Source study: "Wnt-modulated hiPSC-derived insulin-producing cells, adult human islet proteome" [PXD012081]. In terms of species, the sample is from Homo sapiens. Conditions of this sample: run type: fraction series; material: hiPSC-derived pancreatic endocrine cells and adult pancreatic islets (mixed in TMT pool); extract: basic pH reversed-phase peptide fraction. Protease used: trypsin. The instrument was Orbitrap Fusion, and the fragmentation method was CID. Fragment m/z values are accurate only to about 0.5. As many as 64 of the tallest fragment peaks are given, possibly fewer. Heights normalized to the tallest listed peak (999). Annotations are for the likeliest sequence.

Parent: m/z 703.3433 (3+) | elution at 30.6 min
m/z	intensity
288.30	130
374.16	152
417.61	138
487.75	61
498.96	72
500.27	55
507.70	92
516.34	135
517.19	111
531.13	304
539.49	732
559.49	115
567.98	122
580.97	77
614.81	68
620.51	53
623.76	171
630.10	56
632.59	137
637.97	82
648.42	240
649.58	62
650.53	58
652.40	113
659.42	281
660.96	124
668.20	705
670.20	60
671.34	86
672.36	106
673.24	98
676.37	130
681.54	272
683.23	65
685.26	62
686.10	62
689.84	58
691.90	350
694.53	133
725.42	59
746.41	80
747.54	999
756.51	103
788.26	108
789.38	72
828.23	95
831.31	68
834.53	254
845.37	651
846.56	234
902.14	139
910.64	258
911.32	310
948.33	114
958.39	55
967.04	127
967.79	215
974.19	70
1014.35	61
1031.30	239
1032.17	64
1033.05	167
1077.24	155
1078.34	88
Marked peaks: 288.30 [y2], 531.13 [y4], 659.42 [y5], 788.26 [y6], 845.37 [y7], 487.75 [y8++], 516.34 [y9++], 580.97 [y10++], 637.97 [y11++], 681.54 [y12++], 648.42 [b4], 747.54 [b5], 834.53 [b6], 539.49 [b8++], 567.98 [b9++], 632.59 [b10++], 660.96 [b11++], 725.42 [b12++], 911.32 [b15++], 967.79 [b16++], 902.14 [b15-H2O++], 620.51 [a4], 649.58 [b4 M+1]
Top candidate: [+229.1629]-AM[+15.9949]SLVSNEGEGEQNEIR - 99%
Modified residues: a TMT 6/10/11-plex tag on the N-terminus and oxidation on M2
Calculated mass: 2107.0055 Da
Mass error: +1.2 ppm
Matched intensity: 52%
Bonds covered: 12 of 16
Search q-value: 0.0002